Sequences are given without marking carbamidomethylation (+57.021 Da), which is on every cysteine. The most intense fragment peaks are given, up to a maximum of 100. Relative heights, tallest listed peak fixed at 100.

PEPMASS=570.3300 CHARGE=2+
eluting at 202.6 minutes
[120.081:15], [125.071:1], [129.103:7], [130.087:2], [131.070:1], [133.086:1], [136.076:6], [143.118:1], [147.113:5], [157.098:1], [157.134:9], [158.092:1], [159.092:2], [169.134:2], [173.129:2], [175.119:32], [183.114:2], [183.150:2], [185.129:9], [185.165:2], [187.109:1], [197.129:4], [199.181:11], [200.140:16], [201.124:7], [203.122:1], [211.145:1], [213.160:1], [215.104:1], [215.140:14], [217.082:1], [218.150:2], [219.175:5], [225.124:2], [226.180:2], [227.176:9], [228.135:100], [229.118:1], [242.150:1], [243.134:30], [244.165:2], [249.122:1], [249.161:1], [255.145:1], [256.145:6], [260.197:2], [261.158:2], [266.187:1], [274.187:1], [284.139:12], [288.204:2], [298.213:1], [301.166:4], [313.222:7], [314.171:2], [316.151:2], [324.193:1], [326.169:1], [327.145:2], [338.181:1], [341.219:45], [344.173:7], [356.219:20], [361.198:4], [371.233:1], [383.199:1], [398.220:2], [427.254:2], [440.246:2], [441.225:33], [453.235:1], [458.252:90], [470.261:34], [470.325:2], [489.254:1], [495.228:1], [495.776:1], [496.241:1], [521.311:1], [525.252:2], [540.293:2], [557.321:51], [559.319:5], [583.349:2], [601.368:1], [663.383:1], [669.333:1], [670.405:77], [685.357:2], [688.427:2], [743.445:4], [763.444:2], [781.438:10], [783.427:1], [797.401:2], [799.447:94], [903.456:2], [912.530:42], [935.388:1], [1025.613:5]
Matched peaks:
ion	m/z
y1-NH3	158.092
Imm-W	159.092
internal VP-CO	169.134
y1	175.119
internal LV-CO	185.165
internal VP	197.129
internal LL-CO	199.181
a2	200.140
internal LV	213.160
internal LE-CO	215.140
internal LE-H2O	225.124
internal LL	227.176
b2	228.135
internal LE	243.134
internal PW-CO	256.145
internal PW	284.139
a3	313.222
b3	341.219
y2-NH3	344.173
internal LLE	356.219
y2	361.198
y3-NH3	441.225
y3	458.252
b4	470.261
y4-NH3	540.293
y4	557.321
b5	583.349
y5	670.405
y6-H2O	781.438
y6	799.447
y7	912.530
y8	1025.613
Candidate peptides:
  [Carbamyl]-ALLELVPWR, firm
Elemental formula: C54H86N14O13
Calculated monoisotopic mass: 1138.6499 Da
Bonds covered: 8 of 8
Precursor neutral mass: 1138.645 Da

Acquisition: organism=Homo sapiens. Sample conditions: run type: fraction series; strain: HEK293; material: cells; dose: 250 µg peptide; fraction: 02. The proteins were cleaved with trypsin. The fragments were produced by HCD.